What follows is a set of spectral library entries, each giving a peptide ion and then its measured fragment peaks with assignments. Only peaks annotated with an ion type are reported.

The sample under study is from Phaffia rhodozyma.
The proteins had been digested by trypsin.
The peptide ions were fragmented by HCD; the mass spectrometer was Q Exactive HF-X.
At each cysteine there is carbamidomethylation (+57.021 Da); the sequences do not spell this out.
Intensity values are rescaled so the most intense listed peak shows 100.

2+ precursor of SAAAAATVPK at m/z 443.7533
728.430 | 36 <y8+>; 711.397 | 9 <y8-NH3+>; 657.393 | 34 <y7+>; 586.356 | 42 <y6+>; 515.315 | 16 <y5+>
343.234 | 7 <y3+>; 301.149 | 9 <b4+>; 283.140 | 6 <b4-H2O+>; 244.166 | 81 <y2+>; 244.129 | 7 <internal AAT>
230.113 | 47 <b3+>; 226.155 | 11 <y2-H2O+>; 226.118 | 7 <internal AAT-H2O>; 214.119 | 12 <internal AAA>; 159.076 | 100 <b2+>
147.113 | 38 <y1+>; 143.082 | 29 <internal AA>; 131.082 | 88 <a2+>; 130.086 | 21 <y1-NH3+>; 129.102 | 56 <y1-H2O+>
115.087 | 19 <internal AA-CO>
Probability: 99%